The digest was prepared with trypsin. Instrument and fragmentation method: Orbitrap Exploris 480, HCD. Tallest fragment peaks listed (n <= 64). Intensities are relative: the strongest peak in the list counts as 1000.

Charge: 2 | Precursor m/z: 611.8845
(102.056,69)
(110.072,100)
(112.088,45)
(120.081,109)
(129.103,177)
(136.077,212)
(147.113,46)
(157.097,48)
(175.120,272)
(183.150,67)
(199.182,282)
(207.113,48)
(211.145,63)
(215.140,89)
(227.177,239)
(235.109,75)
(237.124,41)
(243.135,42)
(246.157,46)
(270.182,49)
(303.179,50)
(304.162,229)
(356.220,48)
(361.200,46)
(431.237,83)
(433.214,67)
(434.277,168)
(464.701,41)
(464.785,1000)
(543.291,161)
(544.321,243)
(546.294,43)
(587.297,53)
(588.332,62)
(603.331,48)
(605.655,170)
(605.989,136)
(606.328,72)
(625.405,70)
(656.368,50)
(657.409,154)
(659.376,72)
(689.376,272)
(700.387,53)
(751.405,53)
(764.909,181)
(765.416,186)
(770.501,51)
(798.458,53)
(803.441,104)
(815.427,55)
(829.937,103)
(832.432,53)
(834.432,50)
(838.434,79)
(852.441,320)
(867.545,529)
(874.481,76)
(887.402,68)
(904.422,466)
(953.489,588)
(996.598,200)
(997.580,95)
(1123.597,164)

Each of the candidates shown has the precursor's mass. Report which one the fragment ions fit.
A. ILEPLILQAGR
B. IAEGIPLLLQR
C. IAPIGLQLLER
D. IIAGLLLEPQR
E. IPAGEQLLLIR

A, sequence ILEPLILQAGR. Matching the b and y ions to the spectrum gives 11 for A, 2 for B, 2 for C, 4 for D and 2 for E.

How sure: 99%
Annotated peaks: 175.120 y1 | 303.179 y3 | 431.237 y4 | 544.321 y5 | 657.409 y6 | 770.501 y7 | 867.545 y8 | 434.277 y8^2+ | 996.598 y9 | 227.177 b2 | 356.220 b3 | 199.182 a2 | 102.056 Imm-E | 112.088 Imm-R-17
Another precursor seems to contribute: VGITYTNLWR (2+), giving 157.097 b2 | 270.182 b3 | 361.200 y2 | 588.332 y4 | 689.376 y5 | 852.441 y6 | 953.489 y7 | 1123.597 y9